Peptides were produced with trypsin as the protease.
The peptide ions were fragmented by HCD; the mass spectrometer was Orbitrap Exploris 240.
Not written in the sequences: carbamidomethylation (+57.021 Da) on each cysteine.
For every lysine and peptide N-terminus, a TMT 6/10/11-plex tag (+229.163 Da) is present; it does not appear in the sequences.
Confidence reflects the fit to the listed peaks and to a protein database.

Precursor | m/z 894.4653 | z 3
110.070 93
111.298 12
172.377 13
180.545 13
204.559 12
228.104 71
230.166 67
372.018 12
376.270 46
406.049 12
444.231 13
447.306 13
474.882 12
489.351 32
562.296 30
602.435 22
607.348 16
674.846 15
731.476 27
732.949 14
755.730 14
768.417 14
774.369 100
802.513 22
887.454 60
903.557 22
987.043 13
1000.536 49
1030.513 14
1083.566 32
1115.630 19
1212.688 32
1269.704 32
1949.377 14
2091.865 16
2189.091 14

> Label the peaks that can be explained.
376.270  y1+
489.351  y2+
602.435  y3+
731.476  y4+
802.513  y5+
903.557  y6+
1115.630  y8+
1212.688  y9+
1269.704  y10+
562.296  b4+
774.369  b6+
887.454  b7+
1000.536  b8+
1083.566  b9-CH4SO+
110.070  imm. H
230.166  cleaved tag

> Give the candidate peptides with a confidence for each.
GSTSPDLLM(ox)HQGPPDTAEIIK, 0.99

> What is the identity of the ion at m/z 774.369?
The signal at m/z 774.369 corresponds to b6+, namely the first 6 residues (GSTSPD), charge 1+.

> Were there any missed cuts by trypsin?
The peptide contains none.